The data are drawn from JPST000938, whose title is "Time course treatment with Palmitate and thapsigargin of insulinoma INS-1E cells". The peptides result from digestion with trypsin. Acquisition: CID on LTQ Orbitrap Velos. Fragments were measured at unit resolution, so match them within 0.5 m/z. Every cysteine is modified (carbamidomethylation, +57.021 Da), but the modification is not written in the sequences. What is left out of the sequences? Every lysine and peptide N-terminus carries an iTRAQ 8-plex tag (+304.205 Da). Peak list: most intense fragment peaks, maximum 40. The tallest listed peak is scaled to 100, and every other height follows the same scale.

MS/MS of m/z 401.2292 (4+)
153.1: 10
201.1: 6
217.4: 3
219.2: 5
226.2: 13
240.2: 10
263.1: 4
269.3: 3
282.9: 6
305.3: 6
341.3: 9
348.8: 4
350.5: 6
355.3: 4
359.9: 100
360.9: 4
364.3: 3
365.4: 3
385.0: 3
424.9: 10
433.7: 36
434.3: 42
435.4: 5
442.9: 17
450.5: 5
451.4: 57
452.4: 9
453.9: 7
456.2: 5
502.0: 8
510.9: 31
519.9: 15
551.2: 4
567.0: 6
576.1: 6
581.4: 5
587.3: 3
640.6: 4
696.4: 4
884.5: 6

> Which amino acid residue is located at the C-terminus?
Lysine (K).

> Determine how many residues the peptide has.
It has 9 residues.

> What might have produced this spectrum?
EFDTSPGLK (very strong)

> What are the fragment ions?
- y4^2, 359.9
- y1, 451.4
- b1, 434.3
- b5-H2O^2, 433.7
- b7-H2O^2, 510.9
- b5^2, 442.9
- b7^2, 519.9
- y1^2, 226.2
- y1 isotope, 452.4
- y6^2, 453.9
- b5, 884.5
- y2^2, 282.9
- b2, 581.4
- b1 isotope, 435.4
- b3, 696.4

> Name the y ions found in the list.
y1, y2, y4 and y6.

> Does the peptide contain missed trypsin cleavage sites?
The peptide contains none.

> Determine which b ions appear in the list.
b1, b2, b3, b5 and b7.